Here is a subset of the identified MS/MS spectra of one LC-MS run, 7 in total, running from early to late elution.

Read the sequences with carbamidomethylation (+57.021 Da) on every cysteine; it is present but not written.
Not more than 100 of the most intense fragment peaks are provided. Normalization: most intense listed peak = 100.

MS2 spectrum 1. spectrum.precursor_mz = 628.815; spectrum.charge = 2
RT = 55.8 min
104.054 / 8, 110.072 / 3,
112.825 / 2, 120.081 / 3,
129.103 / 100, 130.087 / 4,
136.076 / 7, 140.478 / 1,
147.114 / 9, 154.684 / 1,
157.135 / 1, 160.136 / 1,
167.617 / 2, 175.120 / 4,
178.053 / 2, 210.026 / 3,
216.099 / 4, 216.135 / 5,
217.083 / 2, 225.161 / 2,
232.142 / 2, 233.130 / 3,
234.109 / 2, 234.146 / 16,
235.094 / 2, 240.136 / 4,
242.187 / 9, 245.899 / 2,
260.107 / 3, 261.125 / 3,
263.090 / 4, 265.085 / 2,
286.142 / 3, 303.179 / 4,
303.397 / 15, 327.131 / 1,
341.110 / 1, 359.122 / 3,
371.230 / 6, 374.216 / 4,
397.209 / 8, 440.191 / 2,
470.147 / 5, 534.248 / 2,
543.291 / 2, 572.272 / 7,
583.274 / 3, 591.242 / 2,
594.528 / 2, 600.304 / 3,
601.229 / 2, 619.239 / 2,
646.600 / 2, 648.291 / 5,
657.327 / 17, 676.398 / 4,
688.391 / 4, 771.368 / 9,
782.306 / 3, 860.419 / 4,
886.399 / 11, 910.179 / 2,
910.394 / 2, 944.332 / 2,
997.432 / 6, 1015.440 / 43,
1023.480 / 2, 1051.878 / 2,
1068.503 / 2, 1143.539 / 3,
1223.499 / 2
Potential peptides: {"LKEDNPYYSK": "99%"}
Mods: none | Bonds covered: 8 of 9 | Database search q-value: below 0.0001 | Stretches of unproven order: P6-Y7
Marked peaks: {"147.11": "y1", "234.15": "y2", "397.21": "y3", "657.33": "y5", "771.37": "y6", "886.40": "y7", "1015.44": "y8", "1143.54": "y9", "572.27": "y9^2", "242.19": "b2", "371.23": "b3", "600.30": "b5", "860.42": "b7", "1023.48": "b8", "129.10": "y1-H2O", "130.09": "y1-NH3", "216.14": "y2-H2O", "997.43": "y8-H2O", "225.16": "b2-NH3", "583.27": "b5-NH3", "233.13": "int PY-CO", "261.13": "int PY", "327.13": "int DNP", "341.11": "int EDN-H2O", "359.12": "int EDN", "136.08": "Imm-Y"}

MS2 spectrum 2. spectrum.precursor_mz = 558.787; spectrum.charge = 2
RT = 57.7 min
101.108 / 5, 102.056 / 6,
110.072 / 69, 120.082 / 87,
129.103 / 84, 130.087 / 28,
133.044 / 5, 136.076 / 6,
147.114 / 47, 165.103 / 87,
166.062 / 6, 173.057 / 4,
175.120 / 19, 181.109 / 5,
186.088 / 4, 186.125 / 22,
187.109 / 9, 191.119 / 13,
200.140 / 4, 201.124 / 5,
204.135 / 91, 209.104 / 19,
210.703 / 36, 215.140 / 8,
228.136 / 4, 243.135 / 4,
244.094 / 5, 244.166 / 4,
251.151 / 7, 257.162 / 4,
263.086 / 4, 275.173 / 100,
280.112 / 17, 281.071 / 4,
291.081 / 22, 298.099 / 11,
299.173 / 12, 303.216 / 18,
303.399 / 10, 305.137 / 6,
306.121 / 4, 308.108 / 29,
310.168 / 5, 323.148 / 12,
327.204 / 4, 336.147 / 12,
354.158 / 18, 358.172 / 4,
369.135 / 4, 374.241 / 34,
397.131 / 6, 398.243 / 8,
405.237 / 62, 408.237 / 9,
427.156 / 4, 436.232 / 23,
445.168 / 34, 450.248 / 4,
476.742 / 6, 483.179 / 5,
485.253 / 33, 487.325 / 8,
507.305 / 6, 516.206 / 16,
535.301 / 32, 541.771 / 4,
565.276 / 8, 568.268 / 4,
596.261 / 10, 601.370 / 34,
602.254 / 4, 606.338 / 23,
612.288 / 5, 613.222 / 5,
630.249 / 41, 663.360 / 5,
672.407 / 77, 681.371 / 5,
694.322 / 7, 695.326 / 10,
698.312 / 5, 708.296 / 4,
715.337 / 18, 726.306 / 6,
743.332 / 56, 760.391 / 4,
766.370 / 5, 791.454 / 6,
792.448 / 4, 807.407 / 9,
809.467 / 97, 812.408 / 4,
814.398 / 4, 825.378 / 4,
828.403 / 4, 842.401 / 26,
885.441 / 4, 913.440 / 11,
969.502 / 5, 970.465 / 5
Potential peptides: {"FCHANIVAGK": "99%"}
Mods: only the fixed ones | Bonds covered: 9 of 9 | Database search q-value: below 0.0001 | Protein: Leucine-rich PPR motif-containing protein, mitochondrial (bsf, Q9VJ86) | Protein positions: 1177-1186 | Stretches of unproven order: none
Marked peaks: {"147.11": "y1", "204.14": "y2", "275.17": "y3", "374.24": "y4", "487.33": "y5", "244.17": "y5^2", "601.37": "y6", "672.41": "y7", "809.47": "y8", "405.24": "y8^2", "969.50": "y9", "485.25": "y9^2", "308.11": "b2", "445.17": "b3", "516.21": "b4", "630.25": "b5", "743.33": "b6", "842.40": "b7", "913.44": "b8", "970.47": "b9", "129.10": "y1-H2O", "130.09": "y1-NH3", "186.13": "y2-H2O", "187.11": "y2-NH3", "257.16": "y3-H2O", "792.45": "y8-NH3", "476.74": "y9-NH3^2", "427.16": "b3-H2O", "613.22": "b5-NH3", "726.31": "b6-NH3", "825.38": "b7-NH3", "280.11": "a2", "602.25": "a5", "715.34": "a6", "885.44": "a8", "181.11": "int HA-CO", "186.09": "int AN", "200.14": "int NI-CO", "209.10": "int HA", "228.14": "int NI", "298.10": "int CH", "299.17": "int ANI", "323.15": "int HAN", "327.20": "int NIV", "369.14": "int CHA", "398.24": "int ANIV", "436.23": "int HANI", "483.18": "int CHAN", "101.11": "Imm-K", "110.07": "Imm-H", "120.08": "Imm-F", "133.04": "Imm-C(cam)"}

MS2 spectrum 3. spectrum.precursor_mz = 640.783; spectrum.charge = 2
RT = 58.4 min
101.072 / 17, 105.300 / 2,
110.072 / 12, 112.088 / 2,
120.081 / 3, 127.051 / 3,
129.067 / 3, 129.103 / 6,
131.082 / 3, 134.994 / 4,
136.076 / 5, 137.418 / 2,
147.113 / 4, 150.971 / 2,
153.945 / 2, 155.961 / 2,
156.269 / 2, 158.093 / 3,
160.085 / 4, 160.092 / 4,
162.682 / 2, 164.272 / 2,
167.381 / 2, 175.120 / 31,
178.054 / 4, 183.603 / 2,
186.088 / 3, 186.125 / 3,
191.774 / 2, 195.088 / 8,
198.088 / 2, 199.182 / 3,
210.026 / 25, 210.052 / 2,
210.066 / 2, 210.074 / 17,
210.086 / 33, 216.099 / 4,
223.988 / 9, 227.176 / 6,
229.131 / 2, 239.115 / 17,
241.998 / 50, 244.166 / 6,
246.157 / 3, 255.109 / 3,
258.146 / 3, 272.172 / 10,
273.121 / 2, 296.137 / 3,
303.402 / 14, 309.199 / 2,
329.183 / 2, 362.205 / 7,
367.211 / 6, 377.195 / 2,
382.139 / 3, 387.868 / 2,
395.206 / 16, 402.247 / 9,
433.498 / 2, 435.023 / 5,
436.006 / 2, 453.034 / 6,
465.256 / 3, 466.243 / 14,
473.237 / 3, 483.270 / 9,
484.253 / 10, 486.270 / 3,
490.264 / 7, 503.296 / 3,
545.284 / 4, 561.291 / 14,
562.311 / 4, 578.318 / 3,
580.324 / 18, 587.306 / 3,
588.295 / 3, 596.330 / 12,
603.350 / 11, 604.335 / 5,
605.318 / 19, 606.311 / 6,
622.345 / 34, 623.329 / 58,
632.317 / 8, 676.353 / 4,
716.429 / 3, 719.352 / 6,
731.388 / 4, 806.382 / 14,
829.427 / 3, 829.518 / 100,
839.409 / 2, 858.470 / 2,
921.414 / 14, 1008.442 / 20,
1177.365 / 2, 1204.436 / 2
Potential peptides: {"GSQSDSSSSWPR": "90%"}
Mods: none | Bonds covered: 8 of 11 | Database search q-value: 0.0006 | Protein: RE01590p (Dmel\CG13126, Q9VL60) | Protein positions: 379-390 | Stretches of unproven order: G1-Q3, S9-W10
Marked peaks: {"175.12": "y1", "272.17": "y2", "545.28": "y4", "632.32": "y5", "719.35": "y6", "806.38": "y7", "921.41": "y8", "1008.44": "y9", "273.12": "b3", "158.09": "y1-NH3", "127.05": "b2-H2O", "255.11": "b3-H2O", "101.07": "Imm-Q", "112.09": "Imm-R-NH3"}

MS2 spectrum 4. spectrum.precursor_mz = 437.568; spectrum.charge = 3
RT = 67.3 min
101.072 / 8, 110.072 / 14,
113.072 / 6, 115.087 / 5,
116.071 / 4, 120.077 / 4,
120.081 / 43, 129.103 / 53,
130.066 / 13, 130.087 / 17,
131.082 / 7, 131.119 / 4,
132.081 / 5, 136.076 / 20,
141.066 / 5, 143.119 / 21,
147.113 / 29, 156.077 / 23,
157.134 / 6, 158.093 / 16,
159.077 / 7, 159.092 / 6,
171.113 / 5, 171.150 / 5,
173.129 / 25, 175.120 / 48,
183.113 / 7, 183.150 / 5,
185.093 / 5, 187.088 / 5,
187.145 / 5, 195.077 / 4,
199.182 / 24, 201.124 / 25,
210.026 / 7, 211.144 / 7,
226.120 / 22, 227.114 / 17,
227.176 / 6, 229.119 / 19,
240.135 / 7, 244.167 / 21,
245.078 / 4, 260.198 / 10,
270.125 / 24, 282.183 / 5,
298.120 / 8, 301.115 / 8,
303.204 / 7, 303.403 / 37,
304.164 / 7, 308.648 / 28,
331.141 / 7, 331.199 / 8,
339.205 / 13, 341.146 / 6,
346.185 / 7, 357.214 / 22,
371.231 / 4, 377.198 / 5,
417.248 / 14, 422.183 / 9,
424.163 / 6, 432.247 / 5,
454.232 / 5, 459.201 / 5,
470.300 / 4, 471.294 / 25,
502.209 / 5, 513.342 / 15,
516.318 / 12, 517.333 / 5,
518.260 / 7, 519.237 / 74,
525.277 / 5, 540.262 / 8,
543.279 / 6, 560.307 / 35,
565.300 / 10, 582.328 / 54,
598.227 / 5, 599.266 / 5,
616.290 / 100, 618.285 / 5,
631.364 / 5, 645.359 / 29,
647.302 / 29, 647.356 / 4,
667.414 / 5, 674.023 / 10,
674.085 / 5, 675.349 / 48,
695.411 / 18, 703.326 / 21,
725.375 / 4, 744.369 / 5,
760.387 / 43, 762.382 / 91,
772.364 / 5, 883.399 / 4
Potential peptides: {"KLDPQLPPSCR": "99%"}
Mods: only the fixed ones | Bonds covered: 6 of 10 | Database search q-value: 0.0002 | Protein: NADH dehydrogenase [ubiquinone] 1 alpha subcomplex subunit 10, mitochondrial (ND-42, P91929) | Protein positions: 130-140 | Stretches of unproven order: K1-D3, P4-Q5, S9-C10
Marked peaks: {"175.12": "y1", "422.18": "y3", "519.24": "y4", "616.29": "y5", "308.65": "y5^2", "357.21": "b3", "582.33": "b5", "695.41": "b6", "158.09": "y1-NH3", "502.21": "y4-NH3", "599.27": "y5-NH3", "339.21": "b3-H2O", "565.30": "b5-NH3", "667.41": "a6", "341.15": "int DPQ", "454.23": "int LDPQ", "101.07": "Imm-Q"}
Probably co-isolated: ISGWTSPK [z=2] - y1 147.11, b2 201.12, y2 244.17, y3 331.20, y4 432.25, y6 675.35, y7 762.38

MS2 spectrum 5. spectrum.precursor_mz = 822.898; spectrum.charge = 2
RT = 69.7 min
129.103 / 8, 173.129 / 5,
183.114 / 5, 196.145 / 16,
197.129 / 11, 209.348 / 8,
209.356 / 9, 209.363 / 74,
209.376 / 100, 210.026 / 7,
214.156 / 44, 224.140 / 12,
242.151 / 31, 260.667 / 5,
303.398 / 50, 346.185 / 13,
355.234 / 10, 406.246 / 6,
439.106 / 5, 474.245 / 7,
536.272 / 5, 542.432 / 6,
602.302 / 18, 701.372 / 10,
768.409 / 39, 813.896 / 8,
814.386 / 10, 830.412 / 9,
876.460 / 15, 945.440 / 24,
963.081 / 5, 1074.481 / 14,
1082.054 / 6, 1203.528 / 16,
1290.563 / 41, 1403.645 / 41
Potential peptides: {"QILSEEDEVQQNGR": "99%"}
Mods: none | Bonds covered: 10 of 13 | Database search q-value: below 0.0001 | Stretches of unproven order: Q1-I2, N12-R14
Marked peaks: {"346.19": "y3", "474.25": "y4", "602.30": "y5", "701.37": "y6", "830.41": "y7", "945.44": "y8", "1074.48": "y9", "1203.53": "y10", "1290.56": "y11", "1403.65": "y12", "242.15": "b2", "355.23": "b3", "224.14": "b2-H2O", "214.16": "a2", "813.90": "precursor-H2O^2", "814.39": "precursor-NH3^2"}

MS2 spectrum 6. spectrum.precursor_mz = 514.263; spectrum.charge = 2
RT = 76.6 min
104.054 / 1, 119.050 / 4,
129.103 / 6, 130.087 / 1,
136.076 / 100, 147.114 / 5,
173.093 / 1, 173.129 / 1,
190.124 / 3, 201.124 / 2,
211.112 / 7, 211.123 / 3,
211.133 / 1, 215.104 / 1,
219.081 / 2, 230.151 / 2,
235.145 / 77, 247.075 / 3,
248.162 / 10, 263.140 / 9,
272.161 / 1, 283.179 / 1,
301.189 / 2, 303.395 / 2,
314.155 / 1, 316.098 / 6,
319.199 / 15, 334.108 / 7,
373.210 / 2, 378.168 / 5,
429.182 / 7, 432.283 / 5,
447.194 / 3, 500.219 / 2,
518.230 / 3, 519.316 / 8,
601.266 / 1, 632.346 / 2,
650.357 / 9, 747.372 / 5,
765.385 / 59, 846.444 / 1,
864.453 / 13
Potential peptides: {"YVDMSIATK": "99%"}
Mods: none | Bonds covered: 8 of 8 | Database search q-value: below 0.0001 | Stretches of unproven order: none
Marked peaks: {"147.11": "y1", "248.16": "y2", "319.20": "y3", "432.28": "y4", "519.32": "y5", "650.36": "y6", "765.39": "y7", "864.45": "y8", "263.14": "b2", "378.17": "b3", "129.10": "y1-H2O", "130.09": "y1-NH3", "230.15": "y2-H2O", "301.19": "y3-H2O", "632.35": "y6-H2O", "747.37": "y7-H2O", "846.44": "y8-H2O", "235.15": "a2", "173.09": "int AT", "173.13": "int SI-CO", "201.12": "int SI", "215.10": "int VD", "219.08": "int MS", "247.08": "int DM", "272.16": "int SIA", "316.10": "int DMS-H2O", "334.11": "int DMS", "373.21": "int SIAT", "447.19": "int DMSI", "104.05": "Imm-M", "136.08": "Imm-Y"}

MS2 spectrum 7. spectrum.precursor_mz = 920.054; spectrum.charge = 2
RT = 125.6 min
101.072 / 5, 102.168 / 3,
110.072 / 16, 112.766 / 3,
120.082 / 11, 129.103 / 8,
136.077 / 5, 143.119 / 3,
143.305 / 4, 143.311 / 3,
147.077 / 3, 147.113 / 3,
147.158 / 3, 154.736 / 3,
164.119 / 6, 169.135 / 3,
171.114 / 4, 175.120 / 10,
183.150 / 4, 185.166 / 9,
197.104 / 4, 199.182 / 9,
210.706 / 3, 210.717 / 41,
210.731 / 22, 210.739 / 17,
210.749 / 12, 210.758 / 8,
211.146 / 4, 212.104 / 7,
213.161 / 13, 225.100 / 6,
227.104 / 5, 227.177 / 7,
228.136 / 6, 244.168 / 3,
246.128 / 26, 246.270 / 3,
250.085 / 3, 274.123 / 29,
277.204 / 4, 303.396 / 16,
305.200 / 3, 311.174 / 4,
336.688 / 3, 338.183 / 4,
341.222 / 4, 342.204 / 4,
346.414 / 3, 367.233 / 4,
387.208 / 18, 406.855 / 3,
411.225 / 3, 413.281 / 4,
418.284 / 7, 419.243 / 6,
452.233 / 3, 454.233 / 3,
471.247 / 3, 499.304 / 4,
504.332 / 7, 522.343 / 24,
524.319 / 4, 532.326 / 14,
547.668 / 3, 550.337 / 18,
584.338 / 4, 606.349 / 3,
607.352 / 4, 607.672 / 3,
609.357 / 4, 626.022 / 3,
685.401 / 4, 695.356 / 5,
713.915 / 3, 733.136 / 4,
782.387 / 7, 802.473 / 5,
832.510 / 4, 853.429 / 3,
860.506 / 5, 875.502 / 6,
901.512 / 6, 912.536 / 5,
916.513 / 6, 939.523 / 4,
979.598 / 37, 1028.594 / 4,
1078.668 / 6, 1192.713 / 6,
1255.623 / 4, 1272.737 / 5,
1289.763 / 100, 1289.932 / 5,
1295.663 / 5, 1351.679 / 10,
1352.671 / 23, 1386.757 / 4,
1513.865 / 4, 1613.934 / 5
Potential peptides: {"VLISHPNVPAPALELLR": "99%"}
Mods: none | Bonds covered: 9 of 16 | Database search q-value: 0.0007 | Protein: Glyoxylate reductase/hydroxypyruvate reductase (CCG31673, Q9VII9) | Protein positions: 10-26 | Stretches of unproven order: V1-L2, P9-A10, P11-L16
Marked peaks: {"175.12": "y1", "979.60": "y9", "1078.67": "y10", "1192.71": "y11", "1289.76": "y12", "713.92": "y13^2", "1513.87": "y14", "213.16": "b2", "413.28": "b4", "550.34": "b5", "860.51": "b8", "1028.59": "b10", "1272.74": "y12-NH3", "532.33": "b5-H2O", "185.17": "a2", "522.34": "a5", "832.51": "a8", "311.17": "int PNV", "338.18": "int ISH", "411.23": "int PALE", "110.07": "Imm-H"}

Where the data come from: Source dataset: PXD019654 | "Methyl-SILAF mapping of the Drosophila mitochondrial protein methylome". Derived from Drosophila melanogaster. The digesting enzyme was trypsin. Fragmentation method: HCD.